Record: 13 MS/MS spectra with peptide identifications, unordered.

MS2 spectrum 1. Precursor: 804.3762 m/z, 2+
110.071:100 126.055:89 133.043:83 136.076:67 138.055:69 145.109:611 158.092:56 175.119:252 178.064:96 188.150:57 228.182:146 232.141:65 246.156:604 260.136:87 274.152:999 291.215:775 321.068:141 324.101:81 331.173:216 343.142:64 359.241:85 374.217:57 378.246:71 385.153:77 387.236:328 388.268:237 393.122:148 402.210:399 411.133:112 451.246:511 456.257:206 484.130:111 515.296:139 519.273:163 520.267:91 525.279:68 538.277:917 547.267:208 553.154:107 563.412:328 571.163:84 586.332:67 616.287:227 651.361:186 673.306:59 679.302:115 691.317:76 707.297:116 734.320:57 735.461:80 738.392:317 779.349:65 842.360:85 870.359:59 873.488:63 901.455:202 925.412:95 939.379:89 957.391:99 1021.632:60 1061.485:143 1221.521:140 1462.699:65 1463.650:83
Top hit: [+144.1021]-EIC[+57.0215]C[+57.0215]YSISC[+57.0215]K[+144.1021] (prob. 99%)
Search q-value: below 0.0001
Peak labels: 291.22 (y1), 451.25 (y2), 538.28 (y3), 651.36 (y4), 738.39 (y5), 901.46 (y6), 1061.49 (y7), 1221.52 (y8), 274.15 (b1), 387.24 (b2), 547.27 (b3), 707.30 (b4), 870.36 (b5), 957.39 (b6), 520.27 (y3-18), 939.38 (b6-18), 246.16 (a1), 359.24 (a2), 519.27 (a3), 679.30 (a4), 842.36 (a5), 321.07 (internal-C[+57.0215]C[+57.0215]), 324.10 (internal-C[+57.0215]Y), 393.12 (internal-C[+57.0215]YS-18), 411.13 (internal-C[+57.0215]YS), 484.13 (internal-C[+57.0215]C[+57.0215]Y), 571.16 (internal-C[+57.0215]C[+57.0215]YS), 133.04 (immonium C(cam)), 136.08 (immonium Y), 145.11 (intact tag)

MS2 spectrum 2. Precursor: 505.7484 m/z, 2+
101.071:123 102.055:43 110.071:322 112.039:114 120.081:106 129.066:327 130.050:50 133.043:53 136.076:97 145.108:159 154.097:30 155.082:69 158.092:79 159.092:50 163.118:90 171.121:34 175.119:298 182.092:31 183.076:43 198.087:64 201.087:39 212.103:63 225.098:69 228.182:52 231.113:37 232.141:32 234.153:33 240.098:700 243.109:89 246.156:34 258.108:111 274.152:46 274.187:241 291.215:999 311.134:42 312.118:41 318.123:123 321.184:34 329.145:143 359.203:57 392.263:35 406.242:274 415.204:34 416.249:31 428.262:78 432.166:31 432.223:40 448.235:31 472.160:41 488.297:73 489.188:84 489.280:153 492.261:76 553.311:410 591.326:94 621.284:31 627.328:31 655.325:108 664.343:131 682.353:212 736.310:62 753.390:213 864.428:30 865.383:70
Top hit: [+42.0106]-SQAEFDK[+144.1021] (prob. 99%)
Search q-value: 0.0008
Protein match: Acyl-CoA-binding protein (Dbi, P31786)
Protein positions: 2-8
Peak labels: 291.22 (y1), 406.24 (y2), 553.31 (y3), 682.35 (y4), 753.39 (y5), 130.05 (b1), 258.11 (b2), 329.15 (b3), 274.19 (y1-17), 664.34 (y4-18), 864.43 (y6-17), 432.22 (y6-18^2+), 240.10 (b2-18), 311.13 (b3-18), 312.12 (b3-17), 102.06 (a1), 183.08 (internal-AE-18), 201.09 (internal-AE), 101.07 (immonium Q), 120.08 (immonium F), 145.11 (intact tag)

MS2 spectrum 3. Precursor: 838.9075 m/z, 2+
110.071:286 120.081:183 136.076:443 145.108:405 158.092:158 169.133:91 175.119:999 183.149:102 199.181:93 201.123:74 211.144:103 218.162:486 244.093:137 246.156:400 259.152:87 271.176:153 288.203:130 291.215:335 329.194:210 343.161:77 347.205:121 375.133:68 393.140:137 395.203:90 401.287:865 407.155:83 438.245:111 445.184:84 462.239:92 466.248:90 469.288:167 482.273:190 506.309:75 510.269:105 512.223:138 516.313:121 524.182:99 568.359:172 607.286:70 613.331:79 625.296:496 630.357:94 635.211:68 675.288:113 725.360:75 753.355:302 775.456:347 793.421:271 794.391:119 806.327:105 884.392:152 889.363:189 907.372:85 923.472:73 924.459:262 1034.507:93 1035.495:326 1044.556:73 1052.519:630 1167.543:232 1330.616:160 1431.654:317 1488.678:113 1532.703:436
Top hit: [+144.1021]-TTYDQMYNDLLR (prob. 99%)
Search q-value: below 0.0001
Protein match: RNA polymerase II subunit A C-terminal domain phosphatase SSU72 (Ssu72, Q9CY97)
Protein positions: 59-70
Peak labels: 175.12 (y1), 288.20 (y2), 401.29 (y3), 516.31 (y4), 630.36 (y5), 793.42 (y6), 924.46 (y7), 1052.52 (y8), 1167.54 (y9), 1330.62 (y10), 1431.65 (y11), 246.16 (b1), 347.21 (b2), 510.27 (b3), 625.30 (b4), 753.36 (b5), 884.39 (b6), 158.09 (y1-17), 271.18 (y2-17), 613.33 (y5-17), 1034.51 (y8-18), 1035.50 (y8-17), 329.19 (b2-18), 607.29 (b4-18), 218.16 (a1), 482.27 (a3), 725.36 (a5), 244.09 (internal-DQ), 343.16 (internal-NDL), 375.13 (internal-DQM), 393.14 (internal-YND), 407.16 (internal-YDQ), 524.18 (internal-MYND), 136.08 (immonium Y), 145.11 (intact tag)

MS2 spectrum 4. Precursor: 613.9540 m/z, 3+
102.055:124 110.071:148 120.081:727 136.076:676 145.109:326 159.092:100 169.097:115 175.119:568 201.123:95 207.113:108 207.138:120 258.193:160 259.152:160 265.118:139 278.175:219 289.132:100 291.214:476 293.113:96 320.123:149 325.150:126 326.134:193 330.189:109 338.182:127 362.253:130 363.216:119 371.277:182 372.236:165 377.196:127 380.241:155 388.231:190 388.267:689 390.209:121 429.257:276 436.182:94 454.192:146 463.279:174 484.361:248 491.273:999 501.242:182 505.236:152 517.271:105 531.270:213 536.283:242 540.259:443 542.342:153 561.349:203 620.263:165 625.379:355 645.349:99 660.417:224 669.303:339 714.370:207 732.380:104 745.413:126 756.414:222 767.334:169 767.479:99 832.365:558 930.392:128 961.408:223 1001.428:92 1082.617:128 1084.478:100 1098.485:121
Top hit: [+144.1021]-FAQPGSFEYEYAMR (prob. 99%)
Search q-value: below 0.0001
Protein match: Non-POU domain-containing octamer-binding protein (Nono, Q99K48)
Protein positions: 259-272
Peak labels: 175.12 (y1), 377.20 (y3), 540.26 (y4), 669.30 (y5), 832.37 (y6), 961.41 (y7), 363.22 (b2), 491.27 (b3), 645.35 (b5), 732.38 (b6), 289.13 (y2-17), 714.37 (b6-18), 463.28 (a3), 102.06 (immonium E), 120.08 (immonium F), 136.08 (immonium Y), 145.11 (intact tag)

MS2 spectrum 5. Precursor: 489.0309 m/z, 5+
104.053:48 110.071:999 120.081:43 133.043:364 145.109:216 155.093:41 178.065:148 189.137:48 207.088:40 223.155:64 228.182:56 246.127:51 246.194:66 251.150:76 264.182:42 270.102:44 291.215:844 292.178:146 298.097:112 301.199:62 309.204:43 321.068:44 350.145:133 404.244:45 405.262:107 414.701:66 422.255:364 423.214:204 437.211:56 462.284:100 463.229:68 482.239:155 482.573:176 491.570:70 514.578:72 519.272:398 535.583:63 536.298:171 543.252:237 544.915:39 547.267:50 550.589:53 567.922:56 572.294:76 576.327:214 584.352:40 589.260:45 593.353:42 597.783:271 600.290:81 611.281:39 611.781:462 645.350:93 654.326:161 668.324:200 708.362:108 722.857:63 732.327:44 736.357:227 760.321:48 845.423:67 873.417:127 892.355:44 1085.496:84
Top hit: [+144.1021]-FIGNC[+57.0215]HPDHLHC[+57.0215]C[+57.0215]INMK[+144.1021] (prob. 99%)
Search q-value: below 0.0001
Protein match: Beta-defensin 11 (Defb11, Q8R2I7)
Protein positions: 55-71
Peak labels: 291.22 (y1), 422.26 (y2), 536.30 (y3), 292.18 (b1), 405.26 (b2), 462.28 (b3), 576.33 (b4), 736.36 (b5), 873.42 (b6), 437.21 (b6^2+), 1085.50 (b8), 543.25 (b8^2+), 611.78 (b9^2+), 668.32 (b10^2+), 491.57 (b11^3+), 544.92 (b12^3+), 404.24 (y2-18), 519.27 (y3-17), 264.18 (a1), 708.36 (a5), 845.42 (a6), 223.16 (internal-HL-28), 251.15 (internal-HL), 270.10 (internal-C[+57.0215]H-28), 298.10 (internal-C[+57.0215]H), 321.07 (internal-C[+57.0215]C[+57.0215]), 350.15 (internal-HPD), 463.23 (internal-PDHL), 600.29 (internal-PDHLH), 760.32 (internal-PDHLHC[+57.0215]), 104.05 (immonium M), 110.07 (immonium H), 120.08 (immonium F), 133.04 (immonium C(cam)), 145.11 (intact tag)

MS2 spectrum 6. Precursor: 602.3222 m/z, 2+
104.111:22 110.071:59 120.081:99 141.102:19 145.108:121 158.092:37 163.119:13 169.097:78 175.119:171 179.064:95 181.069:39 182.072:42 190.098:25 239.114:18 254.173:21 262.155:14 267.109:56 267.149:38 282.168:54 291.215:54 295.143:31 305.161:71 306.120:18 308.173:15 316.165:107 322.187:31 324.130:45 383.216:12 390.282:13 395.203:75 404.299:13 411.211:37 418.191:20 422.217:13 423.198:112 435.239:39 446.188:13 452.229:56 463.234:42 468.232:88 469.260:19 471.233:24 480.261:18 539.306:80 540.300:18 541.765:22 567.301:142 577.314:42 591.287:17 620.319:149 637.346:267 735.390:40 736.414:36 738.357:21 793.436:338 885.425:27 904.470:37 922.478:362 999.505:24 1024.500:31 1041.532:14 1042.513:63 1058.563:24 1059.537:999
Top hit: [+144.1021]-HEGVPAFFR (prob. 99%)
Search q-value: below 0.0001
Protein match: ADP/ATP translocase 4 (Slc25a31, Q3V132)
Protein positions: 275-283
Peak labels: 175.12 (y1), 322.19 (y2), 469.26 (y3), 637.35 (y5), 736.41 (y6), 793.44 (y7), 922.48 (y8), 282.17 (b1), 411.21 (b2), 468.23 (b3), 567.30 (b4), 735.39 (b6), 158.09 (y1-17), 305.16 (y2-17), 452.23 (y3-17), 620.32 (y5-17), 904.47 (y8-18), 254.17 (a1), 383.22 (a2), 539.31 (a4), 141.10 (internal-PA-28), 169.10 (internal-PA), 267.15 (internal-FF-28), 295.14 (internal-FF), 316.17 (internal-PAF), 463.23 (internal-PAFF), 110.07 (immonium H), 120.08 (immonium F), 145.11 (intact tag)

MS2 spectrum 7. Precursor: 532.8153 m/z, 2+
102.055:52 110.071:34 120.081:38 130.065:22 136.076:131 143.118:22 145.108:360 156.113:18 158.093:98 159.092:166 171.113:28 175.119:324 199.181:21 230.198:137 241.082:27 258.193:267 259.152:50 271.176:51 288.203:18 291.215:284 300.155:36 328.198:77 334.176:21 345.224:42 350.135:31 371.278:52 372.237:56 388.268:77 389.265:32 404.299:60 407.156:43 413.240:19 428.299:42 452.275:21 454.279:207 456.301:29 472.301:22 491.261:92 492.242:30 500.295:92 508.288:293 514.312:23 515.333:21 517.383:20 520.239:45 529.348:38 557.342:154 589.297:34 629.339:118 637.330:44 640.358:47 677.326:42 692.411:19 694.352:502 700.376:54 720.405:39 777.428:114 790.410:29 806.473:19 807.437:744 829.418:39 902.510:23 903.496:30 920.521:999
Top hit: [+144.1021]-LIGEYGLR (prob. 99%)
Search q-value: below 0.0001
Protein match: Small ribosomal subunit protein uS4 (Rps9, Q6ZWN5)
Protein positions: 31-38
Peak labels: 175.12 (y1), 288.20 (y2), 345.22 (y3), 508.29 (y4), 637.33 (y5), 694.35 (y6), 807.44 (y7), 258.19 (b1), 371.28 (b2), 428.30 (b3), 557.34 (b4), 720.41 (b5), 777.43 (b6), 158.09 (y1-17), 271.18 (y2-17), 328.20 (y3-17), 491.26 (y4-17), 677.33 (y6-17), 790.41 (y7-17), 230.20 (a1), 529.35 (a4), 692.41 (a5), 143.12 (internal-IG-28), 171.11 (internal-IG), 300.16 (internal-IGE), 334.18 (internal-YGL), 350.14 (internal-GEY), 407.16 (internal-GEYG), 102.06 (immonium E), 136.08 (immonium Y), 145.11 (intact tag)

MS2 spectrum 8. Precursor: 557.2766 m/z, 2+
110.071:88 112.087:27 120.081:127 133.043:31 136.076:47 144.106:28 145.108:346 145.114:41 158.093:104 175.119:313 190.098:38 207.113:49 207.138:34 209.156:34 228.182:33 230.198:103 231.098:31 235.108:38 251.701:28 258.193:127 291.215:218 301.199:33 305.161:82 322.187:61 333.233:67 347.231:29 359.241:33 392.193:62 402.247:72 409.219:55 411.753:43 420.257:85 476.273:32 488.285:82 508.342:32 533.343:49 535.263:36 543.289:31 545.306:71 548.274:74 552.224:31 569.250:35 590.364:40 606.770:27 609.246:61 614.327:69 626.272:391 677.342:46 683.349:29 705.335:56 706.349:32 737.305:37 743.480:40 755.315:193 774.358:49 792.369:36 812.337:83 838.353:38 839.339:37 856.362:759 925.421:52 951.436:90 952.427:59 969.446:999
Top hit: [+144.1021]-LTEGC[+57.0215]SFR (prob. 99%)
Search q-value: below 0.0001
Peak labels: 175.12 (y1), 322.19 (y2), 409.22 (y3), 569.25 (y4), 626.27 (y5), 755.32 (y6), 856.36 (y7), 258.19 (b1), 359.24 (b2), 488.29 (b3), 545.31 (b4), 705.34 (b5), 792.37 (b6), 158.09 (y1-17), 305.16 (y2-17), 392.19 (y3-17), 552.22 (y4-17), 609.25 (y5-17), 737.31 (y6-18), 838.35 (y7-18), 839.34 (y7-17), 774.36 (b6-18), 230.20 (a1), 677.34 (a5), 548.27 (parent-18^2+), 207.11 (internal-SF-28), 231.10 (internal-TE), 235.11 (internal-SF), 112.09 (immonium R-17), 120.08 (immonium F), 133.04 (immonium C(cam)), 145.11 (intact tag)

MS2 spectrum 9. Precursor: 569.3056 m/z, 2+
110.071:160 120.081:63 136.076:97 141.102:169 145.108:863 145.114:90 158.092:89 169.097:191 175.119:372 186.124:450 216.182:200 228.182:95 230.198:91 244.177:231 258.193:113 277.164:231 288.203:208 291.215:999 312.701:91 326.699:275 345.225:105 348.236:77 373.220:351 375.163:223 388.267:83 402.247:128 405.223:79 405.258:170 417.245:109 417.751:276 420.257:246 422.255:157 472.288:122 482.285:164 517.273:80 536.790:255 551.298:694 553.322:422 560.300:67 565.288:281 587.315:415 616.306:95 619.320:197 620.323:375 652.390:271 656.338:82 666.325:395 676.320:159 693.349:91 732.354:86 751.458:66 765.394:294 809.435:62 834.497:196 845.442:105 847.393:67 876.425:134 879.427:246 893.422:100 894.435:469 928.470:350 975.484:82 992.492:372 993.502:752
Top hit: [+144.1021]-VEVDMEK[+144.1021] (prob. 99%)
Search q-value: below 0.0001
Peak labels: 291.22 (y1), 420.26 (y2), 551.30 (y3), 666.33 (y4), 765.39 (y5), 894.44 (y6), 244.18 (b1), 373.22 (b2), 472.29 (b3), 587.32 (b4), 847.39 (b6), 402.25 (y2-18), 876.43 (y6-18), 216.18 (a1), 345.23 (a2), 560.30 (parent-18^2+), 145.11 (intact tag)

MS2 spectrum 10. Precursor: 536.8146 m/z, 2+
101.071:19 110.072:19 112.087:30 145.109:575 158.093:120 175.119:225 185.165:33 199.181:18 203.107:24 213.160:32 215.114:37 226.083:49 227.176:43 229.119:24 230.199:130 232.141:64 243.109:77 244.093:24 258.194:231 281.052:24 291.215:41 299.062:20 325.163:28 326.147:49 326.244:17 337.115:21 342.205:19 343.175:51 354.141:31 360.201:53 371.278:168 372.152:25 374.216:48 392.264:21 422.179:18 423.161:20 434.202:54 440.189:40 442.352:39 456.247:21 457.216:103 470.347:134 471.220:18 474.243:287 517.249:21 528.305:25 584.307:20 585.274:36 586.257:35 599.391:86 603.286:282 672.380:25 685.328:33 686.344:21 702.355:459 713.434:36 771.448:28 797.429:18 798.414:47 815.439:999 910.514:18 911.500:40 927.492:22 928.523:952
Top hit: [+144.1021]-ILVENQGR (prob. 99%)
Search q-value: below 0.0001
Peak labels: 175.12 (y1), 232.14 (y2), 360.20 (y3), 474.24 (y4), 603.29 (y5), 702.36 (y6), 815.44 (y7), 258.19 (b1), 371.28 (b2), 470.35 (b3), 599.39 (b4), 713.43 (b5), 158.09 (y1-17), 215.11 (y2-17), 343.18 (y3-17), 457.22 (y4-17), 585.27 (y5-18), 586.26 (y5-17), 685.33 (y6-17), 797.43 (y7-18), 798.41 (y7-17), 230.20 (a1), 442.35 (a3), 528.31 (parent-17^2+), 185.17 (internal-LV-28), 213.16 (internal-LV), 226.08 (internal-EN-18), 229.12 (internal-VE), 243.11 (internal-NQ), 244.09 (internal-EN), 342.21 (internal-LVE), 354.14 (internal-ENQ-18), 372.15 (internal-ENQ), 456.25 (internal-LVEN), 471.22 (internal-VENQ), 101.07 (immonium Q), 112.09 (immonium R-17), 145.11 (intact tag)

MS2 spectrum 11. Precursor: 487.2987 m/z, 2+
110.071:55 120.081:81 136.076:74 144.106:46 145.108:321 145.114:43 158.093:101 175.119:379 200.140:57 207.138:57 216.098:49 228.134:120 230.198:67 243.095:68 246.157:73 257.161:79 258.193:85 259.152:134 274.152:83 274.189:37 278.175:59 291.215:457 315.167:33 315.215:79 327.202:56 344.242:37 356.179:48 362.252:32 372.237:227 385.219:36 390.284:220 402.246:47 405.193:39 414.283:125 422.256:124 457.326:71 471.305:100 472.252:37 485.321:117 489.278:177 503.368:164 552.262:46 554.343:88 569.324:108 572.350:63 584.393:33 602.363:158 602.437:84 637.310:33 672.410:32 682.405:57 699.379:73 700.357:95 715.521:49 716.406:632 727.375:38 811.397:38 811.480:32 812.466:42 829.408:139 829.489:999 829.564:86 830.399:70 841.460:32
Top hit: [+144.1021]-LNLSQVR (prob. 99%)
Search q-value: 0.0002
Protein match: ATP-dependent RNA helicase DDX1 (Ddx1, Q91VR5)
Protein positions: 359-365
Peak labels: 175.12 (y1), 274.19 (y2), 402.25 (y3), 489.28 (y4), 602.36 (y5), 716.41 (y6), 258.19 (b1), 372.24 (b2), 485.32 (b3), 572.35 (b4), 158.09 (y1-17), 257.16 (y2-17), 385.22 (y3-17), 472.25 (y4-17), 699.38 (y6-17), 554.34 (b4-18), 682.41 (b5-18), 230.20 (a1), 344.24 (a2), 457.33 (a3), 315.17 (internal-NLS), 145.11 (intact tag)

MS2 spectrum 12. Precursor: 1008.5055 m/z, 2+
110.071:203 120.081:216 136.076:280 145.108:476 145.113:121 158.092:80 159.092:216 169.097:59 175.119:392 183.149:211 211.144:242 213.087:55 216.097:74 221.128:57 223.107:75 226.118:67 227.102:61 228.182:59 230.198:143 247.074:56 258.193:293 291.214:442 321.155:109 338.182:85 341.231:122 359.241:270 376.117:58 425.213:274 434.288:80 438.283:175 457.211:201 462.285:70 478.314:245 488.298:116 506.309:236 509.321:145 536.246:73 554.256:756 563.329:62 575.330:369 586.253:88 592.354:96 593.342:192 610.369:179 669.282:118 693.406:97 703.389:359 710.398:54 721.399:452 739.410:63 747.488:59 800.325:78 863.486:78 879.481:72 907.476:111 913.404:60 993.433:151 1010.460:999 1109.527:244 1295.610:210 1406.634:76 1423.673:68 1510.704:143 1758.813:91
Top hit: [+144.1021]-ITFSQWVPLMDESYR (prob. 99%)
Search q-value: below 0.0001
Protein match: Bifunctional epoxide hydrolase 2 (Ephx2, P34914)
Protein positions: 58-72
Peak labels: 175.12 (y1), 338.18 (y2), 425.21 (y3), 554.26 (y4), 669.28 (y5), 800.33 (y6), 913.40 (y7), 457.21 (y7^2+), 1010.46 (y8), 1109.53 (y9), 1295.61 (y10), 1423.67 (y11), 1510.70 (y12), 1758.81 (y14), 258.19 (b1), 359.24 (b2), 506.31 (b3), 593.34 (b4), 721.40 (b5), 907.48 (b6), 158.09 (y1-17), 321.16 (y2-17), 536.25 (y4-18), 993.43 (y8-17), 1406.63 (y11-17), 341.23 (b2-18), 488.30 (b3-18), 575.33 (b4-18), 703.39 (b5-18), 230.20 (a1), 478.31 (a3), 693.41 (a5), 879.48 (a6), 183.15 (internal-PL-28), 211.14 (internal-PL), 216.10 (internal-SQ), 247.07 (internal-MD), 376.12 (internal-MDE), 586.25 (internal-PLMDE), 120.08 (immonium F), 136.08 (immonium Y), 159.09 (immonium W), 145.11 (intact tag)

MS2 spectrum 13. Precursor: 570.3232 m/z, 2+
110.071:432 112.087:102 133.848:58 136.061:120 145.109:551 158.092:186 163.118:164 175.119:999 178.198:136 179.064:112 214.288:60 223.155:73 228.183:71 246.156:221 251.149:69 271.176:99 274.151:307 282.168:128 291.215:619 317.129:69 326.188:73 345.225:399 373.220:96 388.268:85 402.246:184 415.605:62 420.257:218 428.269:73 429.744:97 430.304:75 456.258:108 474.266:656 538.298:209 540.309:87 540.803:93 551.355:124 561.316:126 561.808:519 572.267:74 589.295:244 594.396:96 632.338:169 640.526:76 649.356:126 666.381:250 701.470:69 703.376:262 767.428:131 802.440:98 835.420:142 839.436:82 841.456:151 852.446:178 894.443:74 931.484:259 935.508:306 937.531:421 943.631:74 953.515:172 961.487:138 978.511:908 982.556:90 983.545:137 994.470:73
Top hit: [+144.1021]-HLRDEGLR (prob. 98%)
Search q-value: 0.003
Protein match: Vesicle-associated membrane protein-associated protein A (Vapa, Q9WV55)
Protein positions: 195-202
Peak labels: 175.12 (y1), 345.23 (y3), 474.27 (y4), 589.30 (y5), 429.74 (y7^2+), 282.17 (b1), 551.36 (b3), 666.38 (b4), 852.45 (b6), 158.09 (y1-17), 271.18 (y2-17), 456.26 (y4-18), 572.27 (y5-17), 841.46 (y7-17), 649.36 (b4-17), 835.42 (b6-17), 561.32 (parent-18^2+), 561.81 (parent-17^2+), 110.07 (immonium H), 112.09 (immonium R-17), 145.11 (intact tag)

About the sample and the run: Species sampled: Mus musculus. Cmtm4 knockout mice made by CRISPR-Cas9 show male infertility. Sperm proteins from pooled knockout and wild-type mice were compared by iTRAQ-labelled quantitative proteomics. Experimental condition: material: sperm; itraq mix: Cmtm4 knockout and wild type. The protease here was trypsin. Mass spectrometer used: Q Exactive.